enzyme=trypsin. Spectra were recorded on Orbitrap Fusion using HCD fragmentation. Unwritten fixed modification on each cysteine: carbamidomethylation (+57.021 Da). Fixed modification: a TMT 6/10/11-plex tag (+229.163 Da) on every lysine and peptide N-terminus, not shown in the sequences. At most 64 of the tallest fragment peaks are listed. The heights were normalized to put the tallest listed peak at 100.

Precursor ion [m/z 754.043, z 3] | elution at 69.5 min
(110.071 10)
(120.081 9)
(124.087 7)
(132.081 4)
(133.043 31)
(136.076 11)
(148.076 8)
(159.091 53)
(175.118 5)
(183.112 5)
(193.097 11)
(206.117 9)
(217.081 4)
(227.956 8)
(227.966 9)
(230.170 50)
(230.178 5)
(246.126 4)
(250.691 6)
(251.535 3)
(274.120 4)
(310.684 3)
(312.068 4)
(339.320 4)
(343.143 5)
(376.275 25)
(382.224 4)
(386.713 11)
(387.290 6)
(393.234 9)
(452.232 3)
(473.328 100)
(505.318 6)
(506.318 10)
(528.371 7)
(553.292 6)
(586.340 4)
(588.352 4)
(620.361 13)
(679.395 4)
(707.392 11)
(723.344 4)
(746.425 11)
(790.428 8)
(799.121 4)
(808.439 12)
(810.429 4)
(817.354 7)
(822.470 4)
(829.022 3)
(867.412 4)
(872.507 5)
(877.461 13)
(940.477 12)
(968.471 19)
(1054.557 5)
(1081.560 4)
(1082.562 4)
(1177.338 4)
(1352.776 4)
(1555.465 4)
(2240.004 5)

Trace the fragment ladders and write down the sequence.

The neutral mass calculated from the precursor m/z 754.043 and charge 3+ is 2259.107 Da.

y series from the C-terminal end, starting value H2O + H+ (19.018):
y1 376.275: +357.257 = K(+229.16)
y2 473.328: +97.053 = P
y3 588.352: +115.024 = D
y5 746.425: +158.073 = maybe A + S, or G + T; order not shown
Mass difference, last y ion to MH+: 1513.69 = a gap of unknown composition

Stepping through the b ions from the N-terminus, beginning from a proton (1.007):
b1 393.234: +392.227 = Y with the terminal +229.16
b2 506.318: +113.084 = L/I
b3 620.361: +114.043 = N
b4 707.392: +87.031 = S
b5 808.439: +101.047 = T
b6 968.471: +160.032 = C(+57.02)
b7 1081.560: +113.089 = L/I

b 1081.560 plus y 746.425 differs from the neutral mass plus two protons by 433.14 = a gap of unknown composition

From these steps alone: YLNSTCL[gap 433.14][gap 158.073]DPK. Leu and Ile weigh the same, so both are written L.

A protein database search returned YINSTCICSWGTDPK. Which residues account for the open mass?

C[Carbamidomethyl]SW accounts for the 433.14 gap (calc. 433.142).
GT accounts for the 158.073 gap (calc. 158.069).
The peptide's calculated mass is 2259.107 Da.

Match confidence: 0.99
Peak assignments: 133.043: immonium C(cam); 136.076: immonium Y; 159.091: immonium W; 217.081: int(TD); 230.170: intact tag; 246.126: int(CI-28); 274.120: int(CI); 376.275: y1; 393.234: b1; 473.328: y2; 506.318: b2; 588.352: y3; 620.361: b3; 679.395: a4; 707.392: b4; 746.425: y5; 790.428: b5-18; 808.439: b5; 940.477: a6; 968.471: b6; 1081.560: b7; 1082.562: b7 iso1